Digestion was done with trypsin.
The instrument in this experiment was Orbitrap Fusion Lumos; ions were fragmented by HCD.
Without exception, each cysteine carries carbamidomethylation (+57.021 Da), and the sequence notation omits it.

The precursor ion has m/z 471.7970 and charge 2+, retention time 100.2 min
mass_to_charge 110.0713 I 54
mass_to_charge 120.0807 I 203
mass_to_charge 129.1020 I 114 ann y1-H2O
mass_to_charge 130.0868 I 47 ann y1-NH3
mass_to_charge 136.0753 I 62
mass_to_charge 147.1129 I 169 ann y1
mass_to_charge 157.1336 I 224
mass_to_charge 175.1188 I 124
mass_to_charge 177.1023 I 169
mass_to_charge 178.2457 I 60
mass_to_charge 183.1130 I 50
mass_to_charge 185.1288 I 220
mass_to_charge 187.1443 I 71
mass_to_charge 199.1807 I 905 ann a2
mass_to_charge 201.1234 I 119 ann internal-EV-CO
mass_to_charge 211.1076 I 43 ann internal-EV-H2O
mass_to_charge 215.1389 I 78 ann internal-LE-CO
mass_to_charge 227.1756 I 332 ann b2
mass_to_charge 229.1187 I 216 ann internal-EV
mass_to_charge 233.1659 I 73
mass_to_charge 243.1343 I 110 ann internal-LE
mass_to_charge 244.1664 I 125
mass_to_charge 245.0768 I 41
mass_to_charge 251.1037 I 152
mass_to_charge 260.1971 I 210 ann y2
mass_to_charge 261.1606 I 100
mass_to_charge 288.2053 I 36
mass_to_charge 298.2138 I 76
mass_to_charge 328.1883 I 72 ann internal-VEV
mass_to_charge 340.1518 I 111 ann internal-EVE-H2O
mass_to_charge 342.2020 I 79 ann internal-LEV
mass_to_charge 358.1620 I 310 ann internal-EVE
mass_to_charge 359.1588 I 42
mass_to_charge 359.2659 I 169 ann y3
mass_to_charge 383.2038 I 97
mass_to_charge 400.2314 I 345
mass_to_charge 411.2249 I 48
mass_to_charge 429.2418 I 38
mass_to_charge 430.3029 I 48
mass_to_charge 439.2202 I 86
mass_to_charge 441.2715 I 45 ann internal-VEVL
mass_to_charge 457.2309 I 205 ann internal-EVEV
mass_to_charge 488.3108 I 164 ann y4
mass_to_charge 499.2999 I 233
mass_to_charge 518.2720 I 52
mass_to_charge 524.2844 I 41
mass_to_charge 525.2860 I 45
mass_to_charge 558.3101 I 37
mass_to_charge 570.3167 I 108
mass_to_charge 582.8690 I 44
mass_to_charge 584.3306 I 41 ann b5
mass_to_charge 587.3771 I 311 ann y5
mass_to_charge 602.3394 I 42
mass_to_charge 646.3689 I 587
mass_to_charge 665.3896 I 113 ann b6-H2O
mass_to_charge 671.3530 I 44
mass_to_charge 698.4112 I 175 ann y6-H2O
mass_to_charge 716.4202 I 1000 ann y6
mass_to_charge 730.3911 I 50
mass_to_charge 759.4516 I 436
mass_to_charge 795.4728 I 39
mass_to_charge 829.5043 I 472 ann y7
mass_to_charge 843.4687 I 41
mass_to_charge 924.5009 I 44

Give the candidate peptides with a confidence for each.
LLEVEVLK, 99%

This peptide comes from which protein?
Nicotinic receptor-associated protein 4 (nra-4, H2KYE0), residues 446 to 453.

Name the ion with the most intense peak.
m/z 716.4202 is y6: the last 6 residues (EVEVLK), charge 1+.

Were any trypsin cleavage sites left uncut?
It has none.

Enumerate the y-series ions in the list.
y1, y2, y3, y4, y5, y6 and y7.